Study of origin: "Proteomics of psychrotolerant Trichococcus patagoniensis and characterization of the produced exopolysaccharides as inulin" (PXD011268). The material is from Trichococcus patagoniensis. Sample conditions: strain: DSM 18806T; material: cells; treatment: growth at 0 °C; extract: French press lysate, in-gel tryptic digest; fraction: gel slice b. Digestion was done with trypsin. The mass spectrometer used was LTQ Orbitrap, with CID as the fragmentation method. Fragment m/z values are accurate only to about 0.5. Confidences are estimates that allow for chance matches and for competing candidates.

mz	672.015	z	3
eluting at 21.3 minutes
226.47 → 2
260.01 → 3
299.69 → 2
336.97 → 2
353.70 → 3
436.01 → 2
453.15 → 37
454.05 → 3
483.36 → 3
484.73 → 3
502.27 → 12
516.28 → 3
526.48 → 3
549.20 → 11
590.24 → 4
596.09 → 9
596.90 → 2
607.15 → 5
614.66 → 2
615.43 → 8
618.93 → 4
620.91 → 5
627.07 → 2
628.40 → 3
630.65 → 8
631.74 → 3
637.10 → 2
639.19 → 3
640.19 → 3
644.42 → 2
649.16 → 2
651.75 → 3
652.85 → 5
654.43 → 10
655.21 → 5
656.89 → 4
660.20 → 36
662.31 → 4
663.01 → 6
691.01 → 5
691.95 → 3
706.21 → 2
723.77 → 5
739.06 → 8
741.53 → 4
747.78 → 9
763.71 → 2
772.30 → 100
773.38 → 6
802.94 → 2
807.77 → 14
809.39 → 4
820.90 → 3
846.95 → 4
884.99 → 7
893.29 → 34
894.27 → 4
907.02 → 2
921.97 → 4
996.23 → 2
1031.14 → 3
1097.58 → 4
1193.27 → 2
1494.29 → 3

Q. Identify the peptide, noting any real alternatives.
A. EVGNAPVSYPEKQLPTER, probability 99%

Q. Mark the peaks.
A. 453.15 b5-H2O, 454.05 b5-H2O M+1, 502.27 y4, 549.20 y9(2+), 596.09 y16(3+), 615.43 y5, 630.65 y10(2+), 747.78 b14-H2O(2+), 772.30 y13(2+), 807.77 y14(2+), 893.29 y16(2+), 1097.58 y9